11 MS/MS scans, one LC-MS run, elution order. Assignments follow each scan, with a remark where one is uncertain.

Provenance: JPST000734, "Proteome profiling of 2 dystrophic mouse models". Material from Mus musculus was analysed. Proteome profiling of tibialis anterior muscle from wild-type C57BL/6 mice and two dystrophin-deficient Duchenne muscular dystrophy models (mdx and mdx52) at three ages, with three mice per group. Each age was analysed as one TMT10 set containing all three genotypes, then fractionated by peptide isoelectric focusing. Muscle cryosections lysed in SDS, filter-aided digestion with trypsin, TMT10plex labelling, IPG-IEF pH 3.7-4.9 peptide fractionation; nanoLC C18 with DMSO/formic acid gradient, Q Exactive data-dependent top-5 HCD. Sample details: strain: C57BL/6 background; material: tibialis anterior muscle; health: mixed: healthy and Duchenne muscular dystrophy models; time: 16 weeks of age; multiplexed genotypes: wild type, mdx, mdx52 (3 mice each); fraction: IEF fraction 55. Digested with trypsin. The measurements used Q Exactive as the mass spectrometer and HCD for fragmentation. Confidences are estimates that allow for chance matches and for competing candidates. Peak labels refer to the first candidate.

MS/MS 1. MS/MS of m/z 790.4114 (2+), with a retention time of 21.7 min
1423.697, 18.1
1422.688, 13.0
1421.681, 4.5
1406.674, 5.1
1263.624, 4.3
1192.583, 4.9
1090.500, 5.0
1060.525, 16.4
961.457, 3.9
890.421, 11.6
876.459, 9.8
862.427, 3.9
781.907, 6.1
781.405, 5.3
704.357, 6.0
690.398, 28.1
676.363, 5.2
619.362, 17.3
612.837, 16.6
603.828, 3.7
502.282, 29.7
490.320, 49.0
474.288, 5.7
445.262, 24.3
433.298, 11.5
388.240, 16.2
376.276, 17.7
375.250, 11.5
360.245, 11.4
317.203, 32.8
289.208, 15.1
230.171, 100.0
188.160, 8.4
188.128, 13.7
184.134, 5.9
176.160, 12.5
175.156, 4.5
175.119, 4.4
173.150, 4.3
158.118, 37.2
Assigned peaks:
230.171 intact tag
490.320 y3+
317.203 b1+
502.282 b4+
690.398 y5+
445.262 b3+
376.276 y1+
619.362 y4+
1060.525 y8-H2O+
388.240 b2+
289.208 a1+
890.421 b7+
433.298 y2+
360.245 a2+
876.459 y7+
781.907 parent-H2O++ iso1
704.357 b5+
474.288 a4+
781.405 parent-H2O++
676.363 a5+
1090.500 b9+
1192.583 y10+
1263.624 y11+
862.427 a7+
961.457 b8+
Candidate: (+229.16)-SAGGW(+15.99)GEAEGGK(+229.16) (strong)
Modified residues: a TMT 6/10/11-plex tag on the N-terminus, oxidation on W5 and a TMT 6/10/11-plex tag on K12; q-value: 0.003; Measured neutral mass: 1578.808 Da

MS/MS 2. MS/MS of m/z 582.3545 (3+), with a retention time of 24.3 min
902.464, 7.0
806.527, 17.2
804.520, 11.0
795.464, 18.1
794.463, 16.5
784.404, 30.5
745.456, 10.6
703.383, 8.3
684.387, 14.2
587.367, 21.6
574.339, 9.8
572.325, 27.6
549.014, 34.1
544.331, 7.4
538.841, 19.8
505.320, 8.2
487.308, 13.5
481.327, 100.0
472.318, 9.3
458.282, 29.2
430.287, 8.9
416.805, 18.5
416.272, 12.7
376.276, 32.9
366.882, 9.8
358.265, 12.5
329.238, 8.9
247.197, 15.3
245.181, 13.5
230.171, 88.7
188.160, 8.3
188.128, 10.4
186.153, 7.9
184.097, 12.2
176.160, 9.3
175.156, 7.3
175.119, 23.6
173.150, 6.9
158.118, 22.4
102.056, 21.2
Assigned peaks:
481.327 y4++
230.171 intact tag
376.276 y1+
784.404 b4+
458.282 b1+
572.325 b2+
587.367 y6++
102.056 immonium E
538.841 y5++
416.805 y3++
358.265 y1-H2O+
472.318 y4-H2O++
430.287 a1+
544.331 a2+
Candidate: (+229.16)-K(+100.02)NPDEVK(+229.16)K(+229.16) (strong)
Modified residues: a TMT 6/10/11-plex tag on the N-terminus, succinylation on K1, a TMT 6/10/11-plex tag on K7 and a TMT 6/10/11-plex tag on K8; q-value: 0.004; Measured neutral mass: 1744.042 Da

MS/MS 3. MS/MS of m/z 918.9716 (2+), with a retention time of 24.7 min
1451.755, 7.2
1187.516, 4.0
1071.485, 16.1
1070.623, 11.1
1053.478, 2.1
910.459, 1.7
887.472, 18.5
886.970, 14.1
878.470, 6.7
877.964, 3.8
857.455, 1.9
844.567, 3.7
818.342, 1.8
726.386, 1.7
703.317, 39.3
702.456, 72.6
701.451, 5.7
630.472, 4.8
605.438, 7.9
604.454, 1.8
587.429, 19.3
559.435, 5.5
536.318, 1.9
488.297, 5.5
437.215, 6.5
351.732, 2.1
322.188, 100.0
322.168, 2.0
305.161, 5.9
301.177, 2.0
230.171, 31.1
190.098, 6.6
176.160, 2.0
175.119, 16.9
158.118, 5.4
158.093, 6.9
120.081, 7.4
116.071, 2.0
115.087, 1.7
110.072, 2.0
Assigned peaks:
322.188 y2+
702.456 b2+
703.317 y5+
230.171 intact tag
587.429 b1+
887.472 parent-CH4SO++ iso1
175.119 y1+
1071.485 y9-CH4SO+
886.970 parent-CH4SO++
1070.623 b6-CH4SO+
120.081 immonium F
1451.755 b9-CH4SO+
158.093 y1-NH3+
437.215 y3+
305.161 y2-NH3+
559.435 a1+
110.072 immonium H
818.342 y6+
910.459 parent-NH3++
Candidate: (+229.16)-K(+229.16)N(+0.98)GLM(+15.99)DHEDFR (strong)
Modified residues: a TMT 6/10/11-plex tag on the N-terminus, a TMT 6/10/11-plex tag on K1, deamidation on N2 and oxidation on M5; Measured neutral mass: 1835.929 Da

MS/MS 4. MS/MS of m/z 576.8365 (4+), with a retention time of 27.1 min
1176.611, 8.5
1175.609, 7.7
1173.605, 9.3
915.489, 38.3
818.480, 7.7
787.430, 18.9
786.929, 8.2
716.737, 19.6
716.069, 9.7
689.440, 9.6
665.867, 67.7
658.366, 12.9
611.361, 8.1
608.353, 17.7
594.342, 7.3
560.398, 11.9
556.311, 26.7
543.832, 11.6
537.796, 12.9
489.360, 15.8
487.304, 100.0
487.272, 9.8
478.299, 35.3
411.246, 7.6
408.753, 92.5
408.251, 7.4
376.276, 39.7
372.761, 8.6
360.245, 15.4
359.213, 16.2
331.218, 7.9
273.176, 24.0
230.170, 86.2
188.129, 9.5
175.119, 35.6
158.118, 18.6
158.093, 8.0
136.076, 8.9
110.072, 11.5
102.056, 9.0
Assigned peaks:
487.304 y6++
230.170 intact tag
665.867 b7++
376.276 y1+
478.299 y6-H2O++
608.353 b6++
359.213 b1+
489.360 y2+
560.398 y3+
543.832 b5++
689.440 y4+
102.056 immonium E
331.218 a1+
Candidate: (+229.16)-ELQK(+229.16)EEDQREALK(+229.16) as its M+1 isotope (very strong)
Modified residues: a TMT 6/10/11-plex tag on the N-terminus, a TMT 6/10/11-plex tag on K4 and a TMT 6/10/11-plex tag on K13; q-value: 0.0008; Measured neutral mass: 2303.317 Da (M+1 peak)

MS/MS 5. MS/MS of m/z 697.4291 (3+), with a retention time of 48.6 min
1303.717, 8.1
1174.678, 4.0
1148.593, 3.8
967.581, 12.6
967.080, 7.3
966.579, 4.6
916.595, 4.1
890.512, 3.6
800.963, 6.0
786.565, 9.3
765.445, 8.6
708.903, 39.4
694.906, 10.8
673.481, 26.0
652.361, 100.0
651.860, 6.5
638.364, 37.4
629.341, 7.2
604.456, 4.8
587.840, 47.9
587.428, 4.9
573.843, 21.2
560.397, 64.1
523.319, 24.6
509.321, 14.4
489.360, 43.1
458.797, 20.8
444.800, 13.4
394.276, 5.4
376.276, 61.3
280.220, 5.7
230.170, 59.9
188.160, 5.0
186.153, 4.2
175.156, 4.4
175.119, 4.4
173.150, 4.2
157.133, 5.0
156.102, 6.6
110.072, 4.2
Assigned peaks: none
Candidate: unknown
Measured neutral mass: 2089.265 Da

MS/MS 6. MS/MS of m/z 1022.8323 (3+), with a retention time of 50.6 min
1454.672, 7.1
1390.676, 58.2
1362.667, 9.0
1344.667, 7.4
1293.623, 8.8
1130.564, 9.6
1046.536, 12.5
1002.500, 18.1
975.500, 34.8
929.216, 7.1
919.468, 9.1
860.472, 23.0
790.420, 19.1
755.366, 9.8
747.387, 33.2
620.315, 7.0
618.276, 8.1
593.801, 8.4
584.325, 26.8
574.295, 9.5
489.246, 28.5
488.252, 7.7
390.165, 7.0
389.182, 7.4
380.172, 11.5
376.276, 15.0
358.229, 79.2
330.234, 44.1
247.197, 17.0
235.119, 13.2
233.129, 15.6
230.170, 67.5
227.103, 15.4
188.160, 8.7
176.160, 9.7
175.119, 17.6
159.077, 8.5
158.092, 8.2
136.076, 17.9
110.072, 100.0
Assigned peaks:
110.072 immonium H
358.229 b1+
230.170 intact tag
1390.676 y11-CH4SO+
330.234 a1+
975.500 b6+
747.387 b4+
489.246 y3-NH3+
584.325 b3+
860.472 b5+
790.420 y6+
1002.500 y8-CH4SO+
136.076 immonium Y
175.119 y1+
227.103 int PE
235.119 int HP
1046.536 b7+
1130.564 b8-NH3+
919.468 y7+
1362.667 b11+
1293.623 y10-CH4SO+
159.077 int TG
158.092 y1-NH3+
618.276 int PEYLD
1344.667 b11-H2O+
389.182 int PYQ
1454.672 y11+
620.315 y4+
390.165 int PEY
Candidate: (+229.16)-QPEYLDATGGTLHPYQM(+15.99)EGLNW(+31.99)LR (moderate); alternatively (+229.16)-QPEYLDATGGTLHP(+15.99)YQMEGLNW(+31.99)LR (very weak)
Measured neutral mass: 3065.475 Da

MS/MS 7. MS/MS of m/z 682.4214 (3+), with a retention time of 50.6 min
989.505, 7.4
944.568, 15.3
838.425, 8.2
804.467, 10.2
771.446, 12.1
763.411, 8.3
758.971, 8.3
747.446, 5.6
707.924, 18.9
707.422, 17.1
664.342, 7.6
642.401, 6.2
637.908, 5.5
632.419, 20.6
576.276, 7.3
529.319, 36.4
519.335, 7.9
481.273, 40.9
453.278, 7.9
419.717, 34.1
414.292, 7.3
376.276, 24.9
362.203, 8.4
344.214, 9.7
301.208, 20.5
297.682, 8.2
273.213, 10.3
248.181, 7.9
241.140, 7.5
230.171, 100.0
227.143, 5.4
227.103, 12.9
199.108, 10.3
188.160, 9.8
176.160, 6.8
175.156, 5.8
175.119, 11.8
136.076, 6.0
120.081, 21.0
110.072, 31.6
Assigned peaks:
230.171 intact tag
529.319 b3+
376.276 y1+
632.419 y3+
301.208 b1+
707.924 b9++ iso1
707.422 b9++
771.446 b5+
273.213 a1+
804.467 y5+
758.971 y9++
519.335 y2+
414.292 b2+
642.401 b4+
747.446 y4+
637.908 y7++
Candidate: (+229.16)-ALDLELK(+229.16)GDIE(+14.02)K(+229.16) (strong)
Modified residues: a TMT 6/10/11-plex tag on the N-terminus, a TMT 6/10/11-plex tag on K7, methylation on E11 and a TMT 6/10/11-plex tag on K12; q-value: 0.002; Measured neutral mass: 2044.242 Da

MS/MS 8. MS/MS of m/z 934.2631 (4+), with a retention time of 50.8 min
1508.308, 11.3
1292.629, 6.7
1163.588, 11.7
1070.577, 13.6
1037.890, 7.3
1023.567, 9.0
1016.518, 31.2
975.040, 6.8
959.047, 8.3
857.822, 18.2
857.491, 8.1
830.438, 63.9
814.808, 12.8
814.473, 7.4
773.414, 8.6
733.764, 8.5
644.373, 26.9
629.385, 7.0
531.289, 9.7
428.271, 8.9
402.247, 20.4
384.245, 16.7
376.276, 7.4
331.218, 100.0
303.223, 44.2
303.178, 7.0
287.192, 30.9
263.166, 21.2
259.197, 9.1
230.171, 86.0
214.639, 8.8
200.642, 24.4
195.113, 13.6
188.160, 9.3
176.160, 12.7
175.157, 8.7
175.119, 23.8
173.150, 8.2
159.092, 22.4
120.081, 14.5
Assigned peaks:
331.218 b1+
230.171 intact tag
830.438 y7+
303.223 a1+
1016.518 y8+
644.373 y5+
175.119 y1+
159.092 immonium W
402.247 y3+
857.822 b19+++ iso1
120.081 immonium F
195.113 int PP
814.808 b18+++ iso1
1163.588 y9+
531.289 y4+
428.271 b2+
773.414 y6+
733.764 b16+++
857.491 b19+++
814.473 b18+++
1037.890 y24+++
629.385 b11+++
303.178 y2+
1292.629 y10+
Candidate: (+229.16)-TPPPPPPK(+229.16)K(+229.16)EEAGGAGLEEFWGELEVQR as its M+1 isotope (very strong)
Modified residues: a TMT 6/10/11-plex tag on the N-terminus, a TMT 6/10/11-plex tag on K8 and a TMT 6/10/11-plex tag on K9; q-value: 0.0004; Measured neutral mass: 3733.023 Da (M+1 peak)

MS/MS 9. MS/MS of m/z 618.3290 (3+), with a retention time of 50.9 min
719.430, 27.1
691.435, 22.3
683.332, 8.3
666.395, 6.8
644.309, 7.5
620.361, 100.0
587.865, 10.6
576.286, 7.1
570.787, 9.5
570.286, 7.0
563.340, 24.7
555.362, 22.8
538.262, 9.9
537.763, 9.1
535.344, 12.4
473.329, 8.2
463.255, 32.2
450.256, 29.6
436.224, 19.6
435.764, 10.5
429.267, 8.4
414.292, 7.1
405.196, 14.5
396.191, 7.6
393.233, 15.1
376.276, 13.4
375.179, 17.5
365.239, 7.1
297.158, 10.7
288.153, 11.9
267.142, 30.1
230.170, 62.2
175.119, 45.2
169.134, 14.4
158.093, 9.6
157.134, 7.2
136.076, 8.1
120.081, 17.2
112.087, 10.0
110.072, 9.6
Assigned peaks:
620.361 b4+
230.170 intact tag
175.119 y1+
450.256 b2+
719.430 b5+
563.340 b3+
555.362 y5+
691.435 a5+
393.233 b1+
405.196 y7++
535.344 a3+
112.087 immonium R-NH3
158.093 y1-NH3+
136.076 immonium Y
396.191 y7-H2O++
365.239 a1+
Candidate: (+229.16)-YGLGVPVESEPIVAR plus a calcium ion in place of two protons (+37.947 Da), site not determined (strong)
Measured neutral mass: 1851.965 Da

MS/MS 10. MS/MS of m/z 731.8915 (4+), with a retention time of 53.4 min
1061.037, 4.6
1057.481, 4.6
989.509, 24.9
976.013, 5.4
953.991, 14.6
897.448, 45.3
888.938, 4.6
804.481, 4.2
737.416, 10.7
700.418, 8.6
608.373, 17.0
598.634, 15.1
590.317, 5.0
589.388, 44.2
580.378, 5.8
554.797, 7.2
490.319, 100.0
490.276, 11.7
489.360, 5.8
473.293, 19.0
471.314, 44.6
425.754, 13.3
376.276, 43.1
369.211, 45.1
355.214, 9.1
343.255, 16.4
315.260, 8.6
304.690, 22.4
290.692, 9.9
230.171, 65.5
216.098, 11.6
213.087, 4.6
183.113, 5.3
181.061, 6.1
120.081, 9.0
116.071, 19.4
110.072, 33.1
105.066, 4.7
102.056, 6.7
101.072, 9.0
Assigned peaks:
490.319 y2+
230.171 intact tag
897.448 b13++
369.211 b4++
471.314 b2+
589.388 y3+
376.276 y1+
110.072 immonium H
989.509 b15++
304.690 b3++
473.293 y2-NH3+
608.373 b3+
343.255 b1+
598.634 b13+++
953.991 b14++
425.754 b5++
490.276 b6++
216.098 int SQ
737.416 b4+
101.072 immonium Q
700.418 y4-NH3+
315.260 a1+
554.797 b7++
102.056 immonium E
580.378 a3+
590.317 b8++
1061.037 b16++
888.938 b13-NH3++
804.481 y5+
Candidate: (+229.16)-IQHELEEAE(+14.02)ERADIAE(+14.02)SQVNK(+229.16) (very weak); alternatively (+229.16)-LQHELEEAE(+14.02)ERADIAE(+14.02)SQVNK(+229.16) (very weak); alternatively (+229.16)-IQHELEEAEE(+14.02)RADIAE(+14.02)SQVNK(+229.16) (very weak); alternatively (+229.16)-IQHELEEAEERAD(+14.02)IAE(+14.02)SQVNK(+229.16) (very weak)
Measured neutral mass: 2923.537 Da

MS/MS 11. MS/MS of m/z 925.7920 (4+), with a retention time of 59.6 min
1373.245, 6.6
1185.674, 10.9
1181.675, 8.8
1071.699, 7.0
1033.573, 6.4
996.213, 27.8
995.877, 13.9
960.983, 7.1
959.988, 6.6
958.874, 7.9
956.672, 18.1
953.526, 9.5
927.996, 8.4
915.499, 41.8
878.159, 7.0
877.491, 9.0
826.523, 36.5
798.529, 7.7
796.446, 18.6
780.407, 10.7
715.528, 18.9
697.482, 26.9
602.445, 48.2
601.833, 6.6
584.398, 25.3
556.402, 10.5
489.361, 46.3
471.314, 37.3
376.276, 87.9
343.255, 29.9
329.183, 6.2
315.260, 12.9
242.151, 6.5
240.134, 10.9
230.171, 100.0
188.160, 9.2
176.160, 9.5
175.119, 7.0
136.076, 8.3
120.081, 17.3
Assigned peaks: none
Candidate: no reliable match
Measured neutral mass: 3699.139 Da